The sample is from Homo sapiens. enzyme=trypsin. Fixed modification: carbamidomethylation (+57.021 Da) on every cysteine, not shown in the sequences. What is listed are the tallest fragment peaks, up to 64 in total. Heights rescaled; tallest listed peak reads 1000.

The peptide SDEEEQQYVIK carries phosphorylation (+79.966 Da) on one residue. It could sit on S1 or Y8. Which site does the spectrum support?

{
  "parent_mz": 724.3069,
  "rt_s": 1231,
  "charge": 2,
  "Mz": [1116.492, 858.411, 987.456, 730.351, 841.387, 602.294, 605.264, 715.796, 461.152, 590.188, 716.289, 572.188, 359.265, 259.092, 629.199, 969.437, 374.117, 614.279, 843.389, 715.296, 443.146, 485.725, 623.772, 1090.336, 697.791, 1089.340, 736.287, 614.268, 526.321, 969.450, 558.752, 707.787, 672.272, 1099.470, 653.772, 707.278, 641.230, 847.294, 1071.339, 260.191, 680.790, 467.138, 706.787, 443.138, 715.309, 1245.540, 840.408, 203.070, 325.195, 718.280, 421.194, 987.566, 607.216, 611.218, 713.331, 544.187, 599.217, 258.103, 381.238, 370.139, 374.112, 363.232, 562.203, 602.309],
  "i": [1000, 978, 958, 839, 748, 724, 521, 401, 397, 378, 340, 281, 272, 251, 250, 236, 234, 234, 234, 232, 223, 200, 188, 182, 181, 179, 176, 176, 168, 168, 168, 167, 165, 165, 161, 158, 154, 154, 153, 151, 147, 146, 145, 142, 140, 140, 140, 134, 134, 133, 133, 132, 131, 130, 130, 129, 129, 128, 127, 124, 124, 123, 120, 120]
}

Position of the modification: Y8. Written out: SDEEEQQY(ph)VIK. Localization to Y8 is in line with y6 at 858.411, y7 at 987.456 and y8 at 1116.492; localization to S1 is not.

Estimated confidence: 99%
Annotation: y3 +VIK (359.27), y4 +Y(ph) (602.29), y5 +Q (730.35), y6 +Q (858.41), y7 +E (987.46), y8 +E (1116.49), y8++ (558.75), y9 +E (1245.54), y10++ +D (680.79), b4 (461.15), b5 +E (590.19), b8 +QQY(ph) (1089.34), y5-NH3 (713.33), y6-NH3 (841.39), y6-NH3++ (421.19), y7-H2O (969.45), y8-NH3 (1099.47), y9-H2O++ (614.27), y10-NH3++ (672.27), b4-H2O (443.14), b5-H2O (572.19), b8-H2O (1071.34), a5 (562.20), prec-H2O++ (715.30), prec-NH3++ (715.80), int(EE) (259.09), int(DEE) (374.12), int(EQQY(ph)) (629.20), b8 iso1 (1090.34)